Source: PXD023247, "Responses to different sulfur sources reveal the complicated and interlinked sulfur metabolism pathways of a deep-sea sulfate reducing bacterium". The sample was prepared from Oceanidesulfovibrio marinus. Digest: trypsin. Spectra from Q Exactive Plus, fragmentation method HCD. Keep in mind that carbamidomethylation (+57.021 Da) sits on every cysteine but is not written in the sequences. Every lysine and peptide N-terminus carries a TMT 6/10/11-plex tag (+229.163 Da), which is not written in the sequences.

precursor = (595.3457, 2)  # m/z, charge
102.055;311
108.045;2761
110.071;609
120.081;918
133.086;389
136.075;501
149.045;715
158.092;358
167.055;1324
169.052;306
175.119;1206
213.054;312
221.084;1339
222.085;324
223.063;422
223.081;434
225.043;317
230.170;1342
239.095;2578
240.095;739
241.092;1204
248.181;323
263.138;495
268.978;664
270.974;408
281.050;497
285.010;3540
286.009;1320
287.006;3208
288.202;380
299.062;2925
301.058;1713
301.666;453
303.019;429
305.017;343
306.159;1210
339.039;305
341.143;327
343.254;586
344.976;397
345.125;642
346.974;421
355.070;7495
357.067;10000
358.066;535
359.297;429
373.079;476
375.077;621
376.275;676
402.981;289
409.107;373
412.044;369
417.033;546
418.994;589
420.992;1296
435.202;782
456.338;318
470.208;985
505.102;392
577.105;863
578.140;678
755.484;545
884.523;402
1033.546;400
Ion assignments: y_1 at 175.12, y_2 at 306.16, y_3 at 435.20, b_1 at 343.25, b_2 at 456.34, b_5 at 755.48, b_6 at 884.52, y_1-NH3 at 158.09, immonium E at 102.06, cleaved tag at 230.17
Interpretation: LIAIDEMR, probability 90%
Modifications: only the fixed ones
Molecular formula: C49[13C]4H93N12[15N]O15S
Monoisotopic mass: 1188.6739 Da
Mass error: +2.4 ppm
Intensity explained: 10%
Bonds covered: 5 of 7
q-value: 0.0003
Protein match: Bacterioferritin (DQK91_16975, A0A6P1ZEG7)
Position in protein: 49-56
Protein's organism: Oceanidesulfovibrio marinus
Observed mass: 1188.677 Da
Stretches of unproven order: A3-D5